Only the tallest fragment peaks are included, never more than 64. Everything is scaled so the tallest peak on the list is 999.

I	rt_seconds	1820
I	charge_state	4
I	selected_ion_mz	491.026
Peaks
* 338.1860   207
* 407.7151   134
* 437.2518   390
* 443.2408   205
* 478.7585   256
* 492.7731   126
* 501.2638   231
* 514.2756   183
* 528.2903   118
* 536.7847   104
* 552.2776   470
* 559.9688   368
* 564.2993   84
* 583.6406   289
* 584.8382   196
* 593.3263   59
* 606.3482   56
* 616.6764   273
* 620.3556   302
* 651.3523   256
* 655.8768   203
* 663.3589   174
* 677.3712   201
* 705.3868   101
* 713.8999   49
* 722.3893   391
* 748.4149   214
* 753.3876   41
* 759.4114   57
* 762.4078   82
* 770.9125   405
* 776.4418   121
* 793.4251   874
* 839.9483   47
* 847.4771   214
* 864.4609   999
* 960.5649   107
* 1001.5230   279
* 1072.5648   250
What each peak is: 338.1860: y2 +YR | 437.2518: y3 +V | 552.2776: y4 +D | 651.3523: y5 +V | 722.3893: y6 +A | 793.4251: y7 +A | 864.4609: y8 +A | 1001.5230: y9 +H | 501.2638: y9++ | 1072.5648: y10 +A | 536.7847: y10++ | 593.3263: y11++ +L | 713.8999: y13++ +QL | 770.9125: y14++ +N | 514.2756: y14+++ | 559.9688: y15+++ +H | 583.6406: y16+++ +A | 616.6764: y17+++ +V | 663.3589: b6 | 776.4418: b7 +L | 960.5649: b9 +LA | 584.8382: b11++ +HA | 620.3556: b12++ +A | 655.8768: b13++ +A | 705.3868: y13-NH3++ | 762.4078: y14-NH3++ | 759.4114: b7-NH3
Peptide call: IVAHNQLLAHAAAVDVYR
Assignment confidence: high
PTMs: none; Formula: C88H141N27O24; Calculated monoisotopic mass: 1960.0643 Da; Intensity explained: 81%; Bond coverage: 16 of 17; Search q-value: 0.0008; Neutral mass: 1960.075 Da; Specificity: one end was not made by the enzyme; Stretches of unproven order: Y17-R18

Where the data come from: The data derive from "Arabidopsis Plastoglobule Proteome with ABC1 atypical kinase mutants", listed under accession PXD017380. Sample species: Arabidopsis thaliana. Conditions of this sample: strain: Col-0; time: 2.5 weeks growth; medium: soil, 16 hour photoperiod. Protease: trypsin. Acquisition instrument: Q Exactive.